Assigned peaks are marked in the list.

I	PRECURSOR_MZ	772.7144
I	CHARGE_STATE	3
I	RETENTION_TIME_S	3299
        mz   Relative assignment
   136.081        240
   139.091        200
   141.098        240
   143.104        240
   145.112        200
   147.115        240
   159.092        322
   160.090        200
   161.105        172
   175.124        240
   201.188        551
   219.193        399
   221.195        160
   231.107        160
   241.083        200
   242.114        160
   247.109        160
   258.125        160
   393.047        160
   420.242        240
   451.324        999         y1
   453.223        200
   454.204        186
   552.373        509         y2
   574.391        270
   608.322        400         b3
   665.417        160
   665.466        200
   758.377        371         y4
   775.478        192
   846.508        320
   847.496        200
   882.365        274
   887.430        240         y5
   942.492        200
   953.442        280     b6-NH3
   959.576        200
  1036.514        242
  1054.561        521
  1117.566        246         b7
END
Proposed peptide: (+304.21)-TSDFNTFLAQEGC(+45.99)TK(+304.21) (strong)
PTMs: an iTRAQ 8-plex tag on the N-terminus, methylthio (MMTS) blocking on C13 and an iTRAQ 8-plex tag on K15
Chemical formula: C86[13C]14H158N24[15N]2O32S2
Intensity explained: 28%
From protein: Cysteine and histidine-rich domain-containing protein 1 (CHORDC1, Q9UHD1)
Position in protein: 199-213
Species: Homo sapiens
Precursor neutral mass: 2315.121 Da
Stretches of unproven order: T1-D3, F4-F7, L8-Q10, G12-C13

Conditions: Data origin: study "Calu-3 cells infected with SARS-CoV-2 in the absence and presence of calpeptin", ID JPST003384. The sample was prepared from Homo sapiens. The sample: strain: Calu-3; material: cells. Peptides were generated by digestion with trypsin. Analysis was carried out on TripleTOF 5600.